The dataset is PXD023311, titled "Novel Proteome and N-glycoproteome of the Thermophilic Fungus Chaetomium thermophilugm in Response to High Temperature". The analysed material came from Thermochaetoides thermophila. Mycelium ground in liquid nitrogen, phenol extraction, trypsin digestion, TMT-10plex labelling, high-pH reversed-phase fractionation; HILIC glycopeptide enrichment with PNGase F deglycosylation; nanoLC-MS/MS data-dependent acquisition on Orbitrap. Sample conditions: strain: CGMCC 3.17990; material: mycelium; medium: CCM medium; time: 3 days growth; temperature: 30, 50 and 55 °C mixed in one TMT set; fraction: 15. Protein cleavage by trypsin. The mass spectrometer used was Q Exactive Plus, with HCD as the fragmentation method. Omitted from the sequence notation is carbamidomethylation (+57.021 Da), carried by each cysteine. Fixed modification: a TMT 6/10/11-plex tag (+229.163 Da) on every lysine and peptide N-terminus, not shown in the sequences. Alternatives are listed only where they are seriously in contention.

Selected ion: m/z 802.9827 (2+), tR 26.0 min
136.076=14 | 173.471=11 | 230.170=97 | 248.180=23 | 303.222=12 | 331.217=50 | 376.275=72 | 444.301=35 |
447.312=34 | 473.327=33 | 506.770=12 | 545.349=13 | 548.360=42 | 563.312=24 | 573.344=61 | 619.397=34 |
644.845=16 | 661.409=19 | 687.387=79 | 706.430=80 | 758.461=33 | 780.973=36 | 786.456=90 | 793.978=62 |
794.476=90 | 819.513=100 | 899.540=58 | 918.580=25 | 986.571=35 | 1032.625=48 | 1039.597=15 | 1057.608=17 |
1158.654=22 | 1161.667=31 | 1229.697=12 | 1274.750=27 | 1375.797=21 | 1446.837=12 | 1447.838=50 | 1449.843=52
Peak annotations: 230.170 [tag ion]; 303.222 [a1]; 331.217 [b1]; 376.275 [y1]; 444.301 [b2]; 447.312 [y2]; 545.349 [a3]; 548.360 [y3]; 573.344 [b3]; 619.397 [y4]; 687.387 [b4]; 706.430 [y5]; 758.461 [a5]; 786.456 [b5]; 793.978 [p-H2O 2+]; 794.476 [p-NH3 2+]; 819.513 [y6]; 899.540 [b6]; 918.580 [y7]; 986.571 [b7]; 1032.625 [y8]; 1039.597 [b8-H2O]; 1057.608 [b8]; 1158.654 [b9]; 1161.667 [y9]; 1229.697 [b10]; 1274.750 [y10]
Top hit: TLENVLSATAK
How sure: 99%
Other possibilities: nothing close
Chemical formula: C65[13C]8H127N15[15N]2O22
Precursor error: -2.6 ppm
Intensity explained: 80%
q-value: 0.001
From protein: Serine-type endopeptidase-like protein (CTHT_0039850, G0S8P3)
Organism: Chaetomium thermophilum
Order taken from the database: none